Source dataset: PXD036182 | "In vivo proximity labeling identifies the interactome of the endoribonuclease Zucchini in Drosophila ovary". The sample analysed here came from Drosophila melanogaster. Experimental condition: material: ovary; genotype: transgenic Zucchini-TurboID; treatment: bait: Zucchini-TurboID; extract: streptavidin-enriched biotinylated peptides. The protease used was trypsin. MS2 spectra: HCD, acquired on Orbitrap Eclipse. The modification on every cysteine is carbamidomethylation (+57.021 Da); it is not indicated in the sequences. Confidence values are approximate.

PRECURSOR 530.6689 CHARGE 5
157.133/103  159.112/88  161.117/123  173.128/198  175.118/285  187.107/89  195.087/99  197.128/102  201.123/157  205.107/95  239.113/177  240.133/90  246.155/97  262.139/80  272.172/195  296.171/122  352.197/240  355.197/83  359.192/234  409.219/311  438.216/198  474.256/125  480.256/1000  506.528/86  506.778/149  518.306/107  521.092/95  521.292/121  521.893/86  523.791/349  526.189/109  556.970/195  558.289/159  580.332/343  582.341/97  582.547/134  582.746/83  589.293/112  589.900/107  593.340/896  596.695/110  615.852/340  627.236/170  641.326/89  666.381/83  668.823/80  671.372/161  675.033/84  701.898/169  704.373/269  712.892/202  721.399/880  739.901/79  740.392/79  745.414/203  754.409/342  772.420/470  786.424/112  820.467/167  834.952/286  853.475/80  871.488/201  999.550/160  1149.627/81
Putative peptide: THDDGTPEKPFGHALVAGIDRYPR
Chance of being right: 99%
Modifications: none
Elemental formula: C117H177N35O36
Theoretical neutral mass: 2648.3095 Da
Mass error: -0.5 ppm
Matched intensity: 28%
Bonds covered: 13 of 23
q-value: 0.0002
From protein: 60S ribosomal protein L27 (RpL27, Q9VBN5)
Protein positions: 28-51
Measured neutral mass: 2648.308 Da
Order taken from the database: T1-H2, D3-G5, P7-K9, G12-H13, A17-D20, R21-Y22
Peaks accounted for: 523.791 [y9^2]; 580.332 [y10^2]; 615.852 [y11^2]; 834.952 [y15^2]; 175.118 [y1]; 704.373 [y13-NH3^2]; 712.892 [y13^2]; 272.172 [y2]; 556.970 [y15^3]; 239.113 [b2]; 627.236 [b6]; 474.256 [y8^2]; 296.171 [y4^2]; 786.424 [y14^2]; 526.189 [b5]; 675.033 [y18^3]; 355.197 [internal PEK]
Probable co-eluting peptide: LSNKDITVQIAYAR (3+), giving 201.123 [b2]; 246.155 [y2]; 409.219 [y3]; 480.256 [y4]; 558.289 [b5]; 593.340 [y5]; 671.372 [b6]; 721.399 [y6]; 772.420 [b7]; 820.467 [y7]; 871.488 [b8]; 999.550 [b9]; 1149.627 [y10]